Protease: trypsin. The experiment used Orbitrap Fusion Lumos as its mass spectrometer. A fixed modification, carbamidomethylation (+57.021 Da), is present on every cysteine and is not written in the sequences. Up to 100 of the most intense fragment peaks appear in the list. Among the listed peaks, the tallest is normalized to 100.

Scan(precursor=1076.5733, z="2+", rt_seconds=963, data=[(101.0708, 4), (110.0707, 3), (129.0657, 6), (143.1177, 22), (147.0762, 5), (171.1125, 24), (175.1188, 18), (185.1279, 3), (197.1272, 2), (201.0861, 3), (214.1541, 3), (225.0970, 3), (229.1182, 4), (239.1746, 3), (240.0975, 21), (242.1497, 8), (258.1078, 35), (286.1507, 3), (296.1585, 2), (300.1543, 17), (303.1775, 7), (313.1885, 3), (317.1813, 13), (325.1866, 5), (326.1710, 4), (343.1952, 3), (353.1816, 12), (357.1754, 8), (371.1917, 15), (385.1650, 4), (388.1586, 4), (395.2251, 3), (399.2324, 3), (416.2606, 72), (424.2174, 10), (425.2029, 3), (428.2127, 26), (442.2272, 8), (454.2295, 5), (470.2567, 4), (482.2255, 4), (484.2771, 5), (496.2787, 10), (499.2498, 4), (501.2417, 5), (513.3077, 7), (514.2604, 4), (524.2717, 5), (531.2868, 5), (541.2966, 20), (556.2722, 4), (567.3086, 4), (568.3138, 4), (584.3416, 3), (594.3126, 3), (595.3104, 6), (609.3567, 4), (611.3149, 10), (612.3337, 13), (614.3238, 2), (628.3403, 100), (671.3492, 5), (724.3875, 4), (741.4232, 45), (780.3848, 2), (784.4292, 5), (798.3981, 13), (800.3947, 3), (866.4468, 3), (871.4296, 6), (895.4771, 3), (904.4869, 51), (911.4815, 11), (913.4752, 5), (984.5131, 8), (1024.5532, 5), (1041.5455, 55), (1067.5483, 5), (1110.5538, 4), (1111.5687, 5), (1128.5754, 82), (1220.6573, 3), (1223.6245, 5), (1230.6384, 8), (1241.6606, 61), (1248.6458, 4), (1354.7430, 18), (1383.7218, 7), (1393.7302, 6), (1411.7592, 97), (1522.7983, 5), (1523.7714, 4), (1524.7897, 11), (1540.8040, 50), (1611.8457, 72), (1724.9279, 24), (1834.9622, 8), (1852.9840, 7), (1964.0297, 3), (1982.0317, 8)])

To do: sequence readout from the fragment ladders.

Neutral mass 2151.132 Da (precursor m/z 1076.5733, 2+).

Here is the y series, read from the C-terminus and starting from water plus a proton (19.018):
y1 175.1188: +156.1010 = R
y2 303.1775: +128.0587 = Q
y3 416.2606: +113.0831 = L/I
y4 531.2868: +115.0262 = D
y5 628.3403: +97.0535 = P
y6 741.4232: +113.0829 = L/I
y7 904.4869: +163.0637 = Y
y8 1041.5455: +137.0586 = H
y9 1128.5754: +87.0299 = S
y10 1241.6606: +113.0852 = L/I
y11 1354.7430: +113.0824 = L/I
y12 1411.7592: +57.0162 = G
y13 1540.8040: +129.0448 = E
y14 1611.8457: +71.0417 = A
y15 1724.9279: +113.0822 = L/I
y16 1852.9840: +128.0561 = Q
y17 1982.0317: +129.0477 = E
Final y -> MH+: 170.11 = a mass that would fit A + V, or G + L/I

b series, read from the N-terminus, starting from a proton (1.007):
b2 171.1125: +170.1052 = a mass that would fit A + V, or G + L/I
b3 300.1543: +129.0418 = E
b4 428.2127: +128.0584 = Q
b5 541.2966: +113.0839 = L/I
b6 612.3337: +71.0371 = A
b ion 798.3981: +186.0644 = a mass that would fit W, or A + D, or E + G
b ion 911.4815: +113.0834 = L/I
b ion 1248.6458: +337.1643 = a stretch of undetermined residues
b ion 1524.7897: +276.1439 = a mass that would fit L/I + Y

These singly charged ions give only part of the sequence: [170.1052]EQLAEGLLSHYLPDLQR. L is written for L/I.

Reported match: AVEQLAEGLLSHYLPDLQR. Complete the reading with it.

170.1052 Da is AV, whose residues add up to 170.106.
Peptide mass: 2151.132 Da (calculated).

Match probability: 0.99
Peak identities:
m/z 175.1188: y(1)
m/z 303.1775: y(2)
m/z 416.2606: y(3)
m/z 531.2868: y(4)
m/z 628.3403: y(5)
m/z 741.4232: y(6)
m/z 904.4869: y(7)
m/z 1041.5455: y(8)
m/z 1128.5754: y(9)
m/z 1241.6606: y(10)
m/z 1354.7430: y(11)
m/z 1411.7592: y(12)
m/z 1540.8040: y(13)
m/z 1611.8457: y(14)
m/z 1724.9279: y(15)
m/z 1852.9840: y(16)
m/z 1982.0317: y(17)
m/z 171.1125: b(2)
m/z 300.1543: b(3)
m/z 428.2127: b(4)
m/z 541.2966: b(5)
m/z 612.3337: b(6)
m/z 798.3981: b(8)
m/z 911.4815: b(9)
m/z 1248.6458: b(12)
m/z 1524.7897: b(14)
m/z 286.1507: y(2)-NH3
m/z 399.2324: y(3)-NH3
m/z 514.2604: y(4)-NH3
m/z 611.3149: y(5)-NH3
m/z 1522.7983: y(13)-H2O
m/z 1523.7714: y(13)-NH3
m/z 1834.9622: y(16)-H2O
m/z 1964.0297: y(17)-H2O
m/z 524.2717: b(5)-NH3
m/z 595.3104: b(6)-NH3
m/z 780.3848: b(8)-H2O
m/z 1230.6384: b(12)-H2O
m/z 143.1177: a(2)
m/z 584.3416: a(6)
m/z 1220.6573: a(12)
m/z 185.1279: int LA
m/z 201.0861: int AE
m/z 214.1541: int QL-CO
m/z 225.0970: int SH
m/z 229.1182: int VE
m/z 240.0975: int EQ-H2O
m/z 242.1497: int QL
m/z 258.1078: int EQ
m/z 313.1885: int QLA
m/z 326.1710: int LPD
m/z 353.1816: int EQL-H2O
m/z 357.1754: int VEQ
m/z 371.1917: int EQL
m/z 388.1586: int SHY
m/z 442.2272: int EQLA
m/z 454.2295: int PDLQ
m/z 470.2567: int VEQL
m/z 501.2417: int LSHY
m/z 101.0708: Q immonium
m/z 110.0707: H immonium